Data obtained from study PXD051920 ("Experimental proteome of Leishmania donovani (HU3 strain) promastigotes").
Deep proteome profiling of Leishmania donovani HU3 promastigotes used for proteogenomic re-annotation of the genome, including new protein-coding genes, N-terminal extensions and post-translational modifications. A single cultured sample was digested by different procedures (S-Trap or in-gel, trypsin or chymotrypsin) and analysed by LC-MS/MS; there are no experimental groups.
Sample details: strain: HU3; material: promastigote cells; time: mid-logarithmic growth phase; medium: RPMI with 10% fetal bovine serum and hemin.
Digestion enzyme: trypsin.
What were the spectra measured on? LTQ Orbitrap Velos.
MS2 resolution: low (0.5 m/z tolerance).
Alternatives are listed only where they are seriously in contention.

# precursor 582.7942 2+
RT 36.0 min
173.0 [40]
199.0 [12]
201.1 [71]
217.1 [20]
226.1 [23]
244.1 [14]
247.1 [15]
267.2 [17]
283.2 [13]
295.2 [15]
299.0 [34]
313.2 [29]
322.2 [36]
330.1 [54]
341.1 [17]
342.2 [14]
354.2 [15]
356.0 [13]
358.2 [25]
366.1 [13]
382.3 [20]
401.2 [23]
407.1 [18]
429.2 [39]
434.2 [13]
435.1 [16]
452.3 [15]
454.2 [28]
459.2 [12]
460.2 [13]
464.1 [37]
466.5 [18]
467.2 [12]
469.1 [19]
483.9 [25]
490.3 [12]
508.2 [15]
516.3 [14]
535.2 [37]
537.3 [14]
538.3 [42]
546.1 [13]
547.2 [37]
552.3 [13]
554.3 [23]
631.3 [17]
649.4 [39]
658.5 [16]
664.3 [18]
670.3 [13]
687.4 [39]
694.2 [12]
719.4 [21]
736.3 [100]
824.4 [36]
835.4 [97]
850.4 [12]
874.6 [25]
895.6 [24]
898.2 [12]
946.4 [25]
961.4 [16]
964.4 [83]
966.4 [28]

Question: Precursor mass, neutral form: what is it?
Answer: 1163.574 Da, the result of (m/z minus 1.00728) times 2.

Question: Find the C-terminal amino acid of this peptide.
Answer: It is lysine (K).

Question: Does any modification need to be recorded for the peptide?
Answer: No, none to report.

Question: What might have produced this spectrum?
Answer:
* SLEVSNTTEGK [99%]

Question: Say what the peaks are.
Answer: a2 173.0 | b2 201.1 | b3 330.1 | a4 401.2 | b4 429.2 | y4 434.2 | b5 516.3 | y5 535.2 | y6-H2O 631.3 | y6 649.4 | y7 736.3 | y8 835.4 | y9-H2O 946.4 | b9 961.4 | y9 964.4

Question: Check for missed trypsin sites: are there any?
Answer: No missed cleavages.

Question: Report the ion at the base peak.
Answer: The identity of the m/z 736.3 peak is y7: the last 7 residues (SNTTEGK), charge 1+.

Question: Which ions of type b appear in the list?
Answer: b2, b3, b4, b5 and b9.